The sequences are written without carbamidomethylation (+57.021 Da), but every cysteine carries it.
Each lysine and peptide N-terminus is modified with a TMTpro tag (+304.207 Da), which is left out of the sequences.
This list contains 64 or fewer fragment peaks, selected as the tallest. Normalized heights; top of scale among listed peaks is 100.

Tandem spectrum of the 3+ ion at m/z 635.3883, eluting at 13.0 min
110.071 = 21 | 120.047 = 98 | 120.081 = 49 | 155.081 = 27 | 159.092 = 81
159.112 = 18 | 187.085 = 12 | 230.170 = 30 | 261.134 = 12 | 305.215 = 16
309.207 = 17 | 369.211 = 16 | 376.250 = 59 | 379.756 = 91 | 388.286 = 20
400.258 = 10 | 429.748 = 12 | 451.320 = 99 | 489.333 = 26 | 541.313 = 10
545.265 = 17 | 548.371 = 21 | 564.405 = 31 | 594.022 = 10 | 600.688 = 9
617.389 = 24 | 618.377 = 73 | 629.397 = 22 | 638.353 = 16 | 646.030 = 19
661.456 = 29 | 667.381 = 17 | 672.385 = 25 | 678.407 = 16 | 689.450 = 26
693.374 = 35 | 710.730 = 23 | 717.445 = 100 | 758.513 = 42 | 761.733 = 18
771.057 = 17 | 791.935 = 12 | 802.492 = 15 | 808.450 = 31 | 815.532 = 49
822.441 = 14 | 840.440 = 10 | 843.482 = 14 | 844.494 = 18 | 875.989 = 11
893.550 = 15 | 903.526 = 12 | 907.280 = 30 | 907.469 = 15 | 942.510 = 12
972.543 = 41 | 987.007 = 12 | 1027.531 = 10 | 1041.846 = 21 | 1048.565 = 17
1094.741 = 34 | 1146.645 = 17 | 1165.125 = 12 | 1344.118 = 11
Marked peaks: y1 +K 451.320 | y2 +L 564.405 | y3 +P 661.456 | y4 +P 758.513 | y4^2 379.756 | y5 +G 815.532 | b1 +A 376.250 | b2 +L 489.333 | b3 +E 618.377 | b4 +V 717.445 | b5 +W 903.526 | b8 +SVG 1146.645 | b6-H2O 972.543 | a4 689.450 | int. GP 155.081 | immonium W 159.092 | cleaved tag 305.215
Likeliest peptide: ALEVWSVGPPLK
ID confidence: confident, 99%
Modified residues: only the fixed ones; Elemental formula: C78[13C]14H148N16[15N]4O22; Calculated monoisotopic mass: 1903.1428 Da; Precursor mass error: +0.1 ppm; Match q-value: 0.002; Protein match: Ubiquitin-like modifier-activating enzyme 7 (UBA7, P41226); Residues the ladder does not order: S6-V7

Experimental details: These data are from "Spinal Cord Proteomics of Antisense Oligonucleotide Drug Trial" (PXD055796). The sample under study is from Homo sapiens. Sample conditions: run type: fraction series; material: spinal cord tissue; extract: high-pH reversed-phase peptide fraction; fraction: 25. enzyme=trypsin. Instrument used: Orbitrap Astral. Fragmentation used: HCD.